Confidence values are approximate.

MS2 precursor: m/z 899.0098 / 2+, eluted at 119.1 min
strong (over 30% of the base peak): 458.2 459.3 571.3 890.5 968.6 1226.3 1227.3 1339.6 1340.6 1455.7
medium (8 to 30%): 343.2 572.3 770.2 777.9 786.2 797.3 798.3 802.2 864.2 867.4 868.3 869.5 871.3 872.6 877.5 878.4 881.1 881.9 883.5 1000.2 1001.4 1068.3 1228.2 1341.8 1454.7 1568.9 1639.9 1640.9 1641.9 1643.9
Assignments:
- 343.2: b1+
- 458.2: b2+
- 459.3: b2+ 13C
- 571.3: b3+
- 572.3: b3+ 13C
- 797.3: b5+
- 1000.2: y9+
- 1226.3: y11+
- 1339.6: y12+
- 1454.7: y13+
Possible identities:
1. [TMT6plex]-IDLPEAQANLSQLR - 0.90
Formula: C75[13C]4H134N21[15N]O25; Monoisotopic mass: 1795.9995 Da; Precursor mass error: +3.1 ppm; Matched intensity: 32%; Bond coverage: 4 of 13; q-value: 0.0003; Observed mass: 1796.005 Da; Stretches of unproven order: P4-E5, A6-R14

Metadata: Sample organism: Homo sapiens. Conditions of this sample: run type: fraction series; material: hiPSC-derived pancreatic endocrine cells and adult pancreatic islets (mixed in TMT pool); extract: basic pH reversed-phase peptide fraction. Digestion was done with trypsin. Tandem mass spectra were obtained on Orbitrap Fusion by means of CID fragmentation. MS2 resolution: low (0.5 m/z tolerance).